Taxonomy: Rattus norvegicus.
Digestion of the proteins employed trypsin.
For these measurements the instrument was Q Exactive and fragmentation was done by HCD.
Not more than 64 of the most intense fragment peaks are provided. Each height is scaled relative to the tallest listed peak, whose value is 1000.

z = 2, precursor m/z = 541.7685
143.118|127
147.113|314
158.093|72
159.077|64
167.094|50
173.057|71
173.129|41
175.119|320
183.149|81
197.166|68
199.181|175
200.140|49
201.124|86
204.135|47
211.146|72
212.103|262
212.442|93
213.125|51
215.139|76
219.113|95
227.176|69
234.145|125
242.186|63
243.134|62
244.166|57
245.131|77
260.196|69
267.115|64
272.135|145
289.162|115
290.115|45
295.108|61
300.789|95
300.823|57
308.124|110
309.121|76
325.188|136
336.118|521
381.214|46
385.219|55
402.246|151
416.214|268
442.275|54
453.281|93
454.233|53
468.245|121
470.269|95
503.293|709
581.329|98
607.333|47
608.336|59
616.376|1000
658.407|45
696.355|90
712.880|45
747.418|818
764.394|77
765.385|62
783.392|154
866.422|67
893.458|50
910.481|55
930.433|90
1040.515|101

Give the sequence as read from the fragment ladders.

The precursor sits at m/z 541.7685 with charge 2+, so the neutral mass is 1081.522 Da.

y ladder (C-terminus first), start = water + proton (19.018):
y1 175.119: +156.101 = R
y2 289.162: +114.043 = N
y3 402.246: +113.084 = L/I
y4 503.293: +101.047 = T
y5 616.376: +113.083 = L/I
y6 747.418: +131.042 = M
y7 910.481: +163.063 = Y
End of the y ladder to MH+: 172.05 = a mass that would fit D + G

b-ion series, N-terminus onward, starting at 1.007 (a proton):
b2 173.057: +172.050 = a mass that would fit D + G
b3 336.118: +163.061 = Y

Combined: <172.050>YMLTLNR. These steps give only the mass of each gap. Mass does not tell L from I, so L stands for either.

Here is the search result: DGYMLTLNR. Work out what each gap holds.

Gap 172.050 -> DG (172.048)
The peptide's calculated mass is 1081.523 Da.

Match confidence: confident, 99%
Annotation: 175.119 = y1 | 289.162 = y2 | 402.246 = y3 | 503.293 = y4 | 616.376 = y5 | 747.418 = y6 | 910.481 = y7 | 173.057 = b2 | 336.118 = b3 | 158.093 = y1-17 | 272.135 = y2-17 | 385.219 = y3-17 | 893.458 = y7-17 | 308.124 = a3 | 215.139 = internal LT | 245.131 = internal ML
Probable co-eluting peptide: KIPNIEM(ox)SDLSFSK, 3+, precursor 542.28. Ions: 147.113 = y1 | 234.145 = y2 | 242.186 = b2 | 381.214 = y3 | 453.281 = b4 | 468.245 = y4 | 581.329 = y5 | 696.355 = y6 | 783.392 = y7